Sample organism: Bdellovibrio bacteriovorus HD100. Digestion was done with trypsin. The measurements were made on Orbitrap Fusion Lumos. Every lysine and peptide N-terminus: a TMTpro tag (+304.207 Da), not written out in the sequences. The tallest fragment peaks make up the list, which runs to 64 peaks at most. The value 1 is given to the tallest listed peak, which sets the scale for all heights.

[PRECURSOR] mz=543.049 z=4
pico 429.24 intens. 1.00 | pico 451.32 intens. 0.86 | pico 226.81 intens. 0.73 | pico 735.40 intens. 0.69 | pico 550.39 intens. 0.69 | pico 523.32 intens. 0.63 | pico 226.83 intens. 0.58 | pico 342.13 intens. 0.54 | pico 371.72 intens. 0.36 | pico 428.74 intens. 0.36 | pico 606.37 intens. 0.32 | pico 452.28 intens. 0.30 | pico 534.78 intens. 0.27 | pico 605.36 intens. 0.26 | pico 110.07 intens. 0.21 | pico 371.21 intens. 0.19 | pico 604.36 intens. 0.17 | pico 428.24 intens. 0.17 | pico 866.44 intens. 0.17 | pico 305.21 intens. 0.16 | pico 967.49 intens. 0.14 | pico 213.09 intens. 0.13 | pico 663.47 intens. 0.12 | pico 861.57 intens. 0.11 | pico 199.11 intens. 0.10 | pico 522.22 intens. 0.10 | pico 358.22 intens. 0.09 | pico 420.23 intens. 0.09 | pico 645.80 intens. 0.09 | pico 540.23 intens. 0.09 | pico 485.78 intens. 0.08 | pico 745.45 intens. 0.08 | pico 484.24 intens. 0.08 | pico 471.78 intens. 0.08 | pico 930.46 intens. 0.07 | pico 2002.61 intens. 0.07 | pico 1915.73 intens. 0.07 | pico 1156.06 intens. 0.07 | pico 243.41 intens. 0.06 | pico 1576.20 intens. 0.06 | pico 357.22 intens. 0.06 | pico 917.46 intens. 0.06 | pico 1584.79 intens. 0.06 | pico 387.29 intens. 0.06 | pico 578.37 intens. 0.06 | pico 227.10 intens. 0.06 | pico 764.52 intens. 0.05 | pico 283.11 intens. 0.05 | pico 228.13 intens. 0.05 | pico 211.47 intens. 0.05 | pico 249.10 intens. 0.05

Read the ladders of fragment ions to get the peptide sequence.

The precursor, m/z 543.049 with charge state 4+, has neutral mass 2168.167 Da.

y fragments, read from the C-terminus, starting with one water and one proton (19.018):
y1 451.32: +432.30 = K(+304.21)
y2 550.39: +99.07 = V
y3 663.47: +113.08 = L/I
y4 764.52: +101.05 = T
y5 861.57: +97.05 = P
Last y ion to MH+: 1307.60 = an unread stretch

Beginning at a proton (1.007), read the b ions from the N-terminus:
b1 452.28: +451.27 = F with the terminal +304.21
b2 523.32: +71.04 = A
b4 735.40: +212.08 = maybe D + P; order not shown
b5 866.44: +131.04 = M
b6 967.49: +101.05 = T

Between the cleavages of b 967.49 and y 861.57, by the precursor mass: 341.12 = an unread stretch

So far the sequence reads FA{212.08}MT{341.12}PTLVK, with masses in place of the unread parts. Any L could be I.

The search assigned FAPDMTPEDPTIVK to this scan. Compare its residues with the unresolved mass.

Gap 212.08 -> PD (212.080)
Gap 341.12 -> PED (341.122)
Whole peptide: calculated 2168.168 Da, measured 2168.167.

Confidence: confident, 99%
Marked peaks:
- 451.32: y1
- 735.40: b4
- 550.39: y2
- 523.32: b2
- 342.13: internal PED
- 452.28: b1
- 866.44: b5
- 305.21: intact tag
- 967.49: b6
- 663.47: y3
- 861.57: y5
- 540.23: internal PEDPT
- 764.52: y4